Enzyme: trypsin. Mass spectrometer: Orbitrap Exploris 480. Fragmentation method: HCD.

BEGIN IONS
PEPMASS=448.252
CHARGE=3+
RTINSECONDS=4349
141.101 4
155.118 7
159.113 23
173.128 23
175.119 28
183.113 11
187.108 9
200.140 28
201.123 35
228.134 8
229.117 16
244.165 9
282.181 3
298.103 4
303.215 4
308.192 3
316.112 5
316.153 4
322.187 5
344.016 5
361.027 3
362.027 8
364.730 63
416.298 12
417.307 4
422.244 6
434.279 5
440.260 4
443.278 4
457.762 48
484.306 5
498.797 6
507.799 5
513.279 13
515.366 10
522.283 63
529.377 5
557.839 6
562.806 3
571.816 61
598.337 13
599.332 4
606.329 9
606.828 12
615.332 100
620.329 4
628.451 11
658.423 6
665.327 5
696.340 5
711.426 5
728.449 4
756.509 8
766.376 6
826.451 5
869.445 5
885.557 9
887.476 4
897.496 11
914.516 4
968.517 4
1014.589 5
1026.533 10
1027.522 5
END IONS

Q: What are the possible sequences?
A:
1. LSVEADINGLRR (prob. 0.99)

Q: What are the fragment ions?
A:
175.119,y1
308.192,y5^2+
728.449,y6
364.730,y6^2+
422.244,y7^2+
914.516,y8
457.762,y8^2+
522.283,y9^2+
571.816,y10^2+
615.332,y11^2+
201.123,b2
598.337,y5-NH3
711.426,y6-NH3
826.451,y7-NH3
897.496,y8-NH3
1026.533,y9-NH3
513.279,y9-H2O^2+
562.806,y10-H2O^2+
606.329,y11-H2O^2+
183.113,b2-H2O
282.181,b3-H2O
173.128,a2
159.113,int. SV-CO
187.108,int. SV
200.140,int. IN-CO
228.134,int. IN
229.117,int. VE
298.103,int. EAD-H2O
316.112,int. EAD
316.153,int. SVE
606.828,y11-H2O^2+ isotope